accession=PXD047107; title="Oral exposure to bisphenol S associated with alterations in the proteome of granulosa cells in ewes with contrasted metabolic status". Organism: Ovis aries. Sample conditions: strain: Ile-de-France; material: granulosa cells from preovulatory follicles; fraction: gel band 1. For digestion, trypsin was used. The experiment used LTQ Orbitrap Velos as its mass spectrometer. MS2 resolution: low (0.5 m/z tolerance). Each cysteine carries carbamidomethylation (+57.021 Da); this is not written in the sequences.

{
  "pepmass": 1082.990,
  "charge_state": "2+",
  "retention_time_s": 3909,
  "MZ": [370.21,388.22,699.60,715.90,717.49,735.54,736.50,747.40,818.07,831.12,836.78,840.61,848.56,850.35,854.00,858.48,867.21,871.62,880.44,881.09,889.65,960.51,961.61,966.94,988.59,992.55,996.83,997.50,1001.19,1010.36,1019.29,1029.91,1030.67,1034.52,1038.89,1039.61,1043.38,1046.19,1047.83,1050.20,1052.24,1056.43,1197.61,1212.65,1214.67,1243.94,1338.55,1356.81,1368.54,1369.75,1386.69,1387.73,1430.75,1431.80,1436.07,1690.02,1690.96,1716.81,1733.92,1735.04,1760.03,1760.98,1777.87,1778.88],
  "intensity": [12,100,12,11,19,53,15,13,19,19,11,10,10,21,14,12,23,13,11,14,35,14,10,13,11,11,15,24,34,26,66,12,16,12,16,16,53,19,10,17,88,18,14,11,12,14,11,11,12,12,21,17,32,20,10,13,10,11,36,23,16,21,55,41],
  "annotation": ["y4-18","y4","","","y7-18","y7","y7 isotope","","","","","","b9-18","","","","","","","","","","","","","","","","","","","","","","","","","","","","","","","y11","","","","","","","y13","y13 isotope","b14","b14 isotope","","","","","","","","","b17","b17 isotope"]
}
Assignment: ITYGETGGSSPVQDFTVPGSK, carrying a calcium ion in place of two protons (+37.947 Da) at an undetermined site
Confidence: low
Lower-ranked matches: none close
Precursor neutral mass: 2163.965 Da